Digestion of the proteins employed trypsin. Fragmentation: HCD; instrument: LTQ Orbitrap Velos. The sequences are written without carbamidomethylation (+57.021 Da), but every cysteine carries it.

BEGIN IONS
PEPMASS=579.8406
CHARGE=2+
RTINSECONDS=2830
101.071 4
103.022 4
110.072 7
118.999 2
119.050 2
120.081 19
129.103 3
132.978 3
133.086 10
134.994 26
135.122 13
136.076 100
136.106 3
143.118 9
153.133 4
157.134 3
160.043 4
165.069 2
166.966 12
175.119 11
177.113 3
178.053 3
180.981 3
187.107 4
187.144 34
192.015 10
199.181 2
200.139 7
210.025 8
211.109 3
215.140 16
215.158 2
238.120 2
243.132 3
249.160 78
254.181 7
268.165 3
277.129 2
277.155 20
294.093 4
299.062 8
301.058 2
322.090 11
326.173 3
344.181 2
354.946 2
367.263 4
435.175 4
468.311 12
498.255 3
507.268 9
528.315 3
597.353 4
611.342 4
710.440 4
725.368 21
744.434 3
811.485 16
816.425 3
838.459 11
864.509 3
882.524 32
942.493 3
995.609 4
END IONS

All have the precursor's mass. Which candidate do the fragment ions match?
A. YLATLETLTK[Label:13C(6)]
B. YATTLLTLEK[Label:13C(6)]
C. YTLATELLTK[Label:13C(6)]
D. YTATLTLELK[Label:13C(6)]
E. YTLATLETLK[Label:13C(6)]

The answer is YLATLETLTK[Label:13C(6)], option A. Series b and y, matched ions: 10 for A, 2 for B, 5 for C, 2 for D and 4 for E.

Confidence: high, 99%
Identified fragments: 135.122 [y1-18], 136.076 [Imm-Y], 136.106 [y1-17], 153.133 [y1], 187.144 [int. TL-28], 215.140 [int. TL], 243.132 [int. LE], 249.160 [a2], 254.181 [y2], 277.155 [b2], 326.173 [int. TLE-18], 344.181 [int. TLE], 367.263 [y3], 468.311 [y4], 597.353 [y5], 710.440 [y6], 811.485 [y7], 864.509 [y8-18], 882.524 [y8], 995.609 [y9]